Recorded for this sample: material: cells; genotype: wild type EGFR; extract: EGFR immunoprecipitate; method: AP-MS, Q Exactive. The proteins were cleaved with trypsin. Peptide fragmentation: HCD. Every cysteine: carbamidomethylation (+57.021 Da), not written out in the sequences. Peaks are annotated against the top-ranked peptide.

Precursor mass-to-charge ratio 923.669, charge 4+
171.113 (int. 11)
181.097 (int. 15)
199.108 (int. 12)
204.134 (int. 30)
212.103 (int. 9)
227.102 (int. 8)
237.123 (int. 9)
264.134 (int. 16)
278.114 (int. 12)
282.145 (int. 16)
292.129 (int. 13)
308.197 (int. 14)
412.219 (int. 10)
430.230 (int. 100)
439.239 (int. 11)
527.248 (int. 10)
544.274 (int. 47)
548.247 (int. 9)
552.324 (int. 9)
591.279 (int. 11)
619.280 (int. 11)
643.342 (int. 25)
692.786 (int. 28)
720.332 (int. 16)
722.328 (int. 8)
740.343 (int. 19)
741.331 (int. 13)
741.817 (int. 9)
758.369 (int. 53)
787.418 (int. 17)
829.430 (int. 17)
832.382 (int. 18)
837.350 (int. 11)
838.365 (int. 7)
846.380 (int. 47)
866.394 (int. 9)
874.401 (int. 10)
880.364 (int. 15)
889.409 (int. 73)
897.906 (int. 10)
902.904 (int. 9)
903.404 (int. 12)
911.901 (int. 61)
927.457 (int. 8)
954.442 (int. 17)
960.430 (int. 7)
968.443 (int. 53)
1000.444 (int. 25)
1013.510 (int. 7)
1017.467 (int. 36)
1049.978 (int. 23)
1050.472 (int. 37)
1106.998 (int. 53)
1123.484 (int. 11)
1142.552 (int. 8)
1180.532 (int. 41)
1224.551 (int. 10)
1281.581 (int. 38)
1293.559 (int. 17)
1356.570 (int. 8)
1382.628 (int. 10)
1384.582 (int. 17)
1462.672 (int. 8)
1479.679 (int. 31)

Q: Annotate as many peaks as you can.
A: [(204.134, "y2"), (430.230, "y4"), (544.274, "y5"), (643.342, "y6"), (758.369, "y7"), (889.409, "y8"), (1017.467, "y9"), (1180.532, "y10"), (1281.581, "y11"), (1382.628, "y12"), (1479.679, "y13"), (740.343, "y13^2+"), (548.247, "b4"), (619.280, "b5"), (720.332, "b6"), (880.364, "b7"), (1123.484, "b9"), (692.786, "b11^2+"), (846.380, "b14^2+"), (911.901, "b15^2+"), (968.443, "b16^2+"), (1049.978, "b17^2+"), (1106.998, "b18^2+"), (412.219, "y4-H2O"), (527.248, "y5-NH3"), (1000.444, "y9-NH3"), (902.904, "b15-H2O^2+"), (171.113, "PT-CO internal"), (181.097, "PT-H2O internal"), (199.108, "PT internal"), (212.103, "NP internal"), (227.102, "PE internal"), (264.134, "YQ-CO internal"), (278.114, "YN internal"), (292.129, "YQ internal"), (308.197, "PPL internal"), (439.239, "PPLM internal"), (552.324, "PPLML internal"), (591.279, "PTTYQ internal"), (903.404, "b15-H2O^2+ 13C"), (1050.472, "b17^2+ 13C")]

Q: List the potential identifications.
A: FRDEATCKDTCPPLMLYNPTTYQMDVNPEGK, very strong

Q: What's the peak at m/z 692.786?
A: The ion at m/z 692.786 is b11^2+, corresponding to the first 11 residues (FRDEATCKDTC), charge 2+.